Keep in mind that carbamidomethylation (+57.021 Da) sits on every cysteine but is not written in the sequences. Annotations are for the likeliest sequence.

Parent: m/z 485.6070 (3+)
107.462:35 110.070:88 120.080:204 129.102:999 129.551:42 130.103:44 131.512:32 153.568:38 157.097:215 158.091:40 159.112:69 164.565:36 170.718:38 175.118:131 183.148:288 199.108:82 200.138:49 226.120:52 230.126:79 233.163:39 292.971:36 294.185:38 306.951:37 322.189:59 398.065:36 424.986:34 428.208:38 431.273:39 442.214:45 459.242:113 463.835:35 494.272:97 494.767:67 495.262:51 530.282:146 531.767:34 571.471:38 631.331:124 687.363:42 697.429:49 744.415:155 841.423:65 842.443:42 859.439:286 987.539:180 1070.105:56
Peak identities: 110.070: imm H | 120.080: imm F | 129.102: a2 | 130.103: a2 13C | 157.097: b2 | 158.091: y1-NH3 | 175.118: y1 | 199.108: int. TP | 230.126: y3 2+ | 322.189: y2 | 442.214: y3-NH3 | 459.242: y3 | 494.272: y8 2+ | 530.282: y4 | 631.331: y5 | 744.415: y6 | 841.423: y7-H2O | 859.439: y7 | 987.539: y8
Putative IDs:
1. GVTPIKDLTAHFR (prob. 0.99)
Chemical formula: C66H107N19O18 | Error: -3.4 ppm | Share of listed intensity explained: 69% | Cleavages seen: 9 of 12 | Species: Homo sapiens | Observed mass: 1453.799 Da | Specificity: one end was not made by the enzyme | Stretches of unproven order: G1-V2, T3-I5

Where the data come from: The sample derives from Homo sapiens. Proteolysis: trypsin. Fragmentation: HCD; instrument: LTQ Orbitrap Velos.